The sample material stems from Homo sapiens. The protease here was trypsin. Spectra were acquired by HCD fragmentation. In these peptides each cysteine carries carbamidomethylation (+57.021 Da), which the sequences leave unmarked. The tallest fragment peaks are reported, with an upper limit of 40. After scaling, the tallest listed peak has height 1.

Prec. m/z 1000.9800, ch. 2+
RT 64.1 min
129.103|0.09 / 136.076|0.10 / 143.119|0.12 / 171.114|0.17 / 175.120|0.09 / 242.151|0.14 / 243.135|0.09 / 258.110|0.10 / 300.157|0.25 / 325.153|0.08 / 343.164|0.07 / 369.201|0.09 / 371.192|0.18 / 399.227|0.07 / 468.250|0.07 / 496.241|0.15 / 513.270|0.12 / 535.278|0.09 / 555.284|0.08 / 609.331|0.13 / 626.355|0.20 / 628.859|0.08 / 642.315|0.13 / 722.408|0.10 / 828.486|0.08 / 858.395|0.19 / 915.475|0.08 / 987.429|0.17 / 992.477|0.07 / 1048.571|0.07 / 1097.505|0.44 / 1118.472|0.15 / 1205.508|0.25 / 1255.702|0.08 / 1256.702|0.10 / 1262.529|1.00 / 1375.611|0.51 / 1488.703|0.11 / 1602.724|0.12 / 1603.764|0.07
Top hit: GIEVNLLGSMESESWGHR [high]
Modified residues: none
Chemical formula: C85H133N25O29S
Theoretical neutral mass: 1999.9422 Da
Backbone bonds with an ion: 14 of 17
Order not fixed by the main ion series: G1-I2, S12-E13, G16-H17
Peak labels:
1262.529 y11
1375.611 y12
300.157 b3
1205.508 y10
626.355 b6
858.395 y7
171.114 b2
987.429 y8
1118.472 y9
496.241 b5-NH3
642.315 y5
609.331 b6-NH3
1602.724 y14
513.270 b5
143.119 a2
1488.703 y13
722.408 b7-NH3
243.135 int. IE
369.201 y3
175.120 y1
325.153 int. EVN-H2O
555.284 y4
992.477 parent-NH3 2+
343.164 int. EVN
399.227 b4